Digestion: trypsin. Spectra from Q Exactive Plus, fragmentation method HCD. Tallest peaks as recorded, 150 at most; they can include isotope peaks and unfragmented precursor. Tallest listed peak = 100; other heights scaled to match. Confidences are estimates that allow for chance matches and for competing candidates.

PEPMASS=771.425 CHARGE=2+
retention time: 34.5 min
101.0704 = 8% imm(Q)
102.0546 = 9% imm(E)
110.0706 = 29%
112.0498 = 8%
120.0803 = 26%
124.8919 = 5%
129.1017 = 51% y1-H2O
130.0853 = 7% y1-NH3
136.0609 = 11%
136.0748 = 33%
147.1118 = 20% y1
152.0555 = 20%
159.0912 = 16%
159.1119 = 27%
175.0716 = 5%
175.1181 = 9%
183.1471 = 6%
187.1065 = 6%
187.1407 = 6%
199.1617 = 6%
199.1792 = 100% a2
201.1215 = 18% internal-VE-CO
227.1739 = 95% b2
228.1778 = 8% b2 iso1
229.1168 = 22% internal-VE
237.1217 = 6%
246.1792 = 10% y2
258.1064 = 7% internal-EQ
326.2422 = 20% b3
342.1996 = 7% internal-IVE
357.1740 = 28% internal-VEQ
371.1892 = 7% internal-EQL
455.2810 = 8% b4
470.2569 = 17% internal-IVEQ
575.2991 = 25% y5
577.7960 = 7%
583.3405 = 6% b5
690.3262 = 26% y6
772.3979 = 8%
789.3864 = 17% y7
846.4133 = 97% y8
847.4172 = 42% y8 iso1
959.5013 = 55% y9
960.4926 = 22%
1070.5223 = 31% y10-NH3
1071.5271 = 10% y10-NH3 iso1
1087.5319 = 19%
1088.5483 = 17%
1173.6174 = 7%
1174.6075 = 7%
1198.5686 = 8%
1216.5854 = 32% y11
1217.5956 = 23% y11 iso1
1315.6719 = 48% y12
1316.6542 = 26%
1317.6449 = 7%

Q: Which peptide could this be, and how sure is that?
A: {"IIVEQLGVDEAEVK": "99%"}

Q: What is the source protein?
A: Acyl carrier protein (acpP, Q9KQH8), residues 11 to 24.

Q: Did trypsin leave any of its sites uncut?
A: No missed sites.

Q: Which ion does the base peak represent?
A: m/z: 199.1792 | Ion: a2 | Description: the first 2 residues (II), charge 1+, minus CO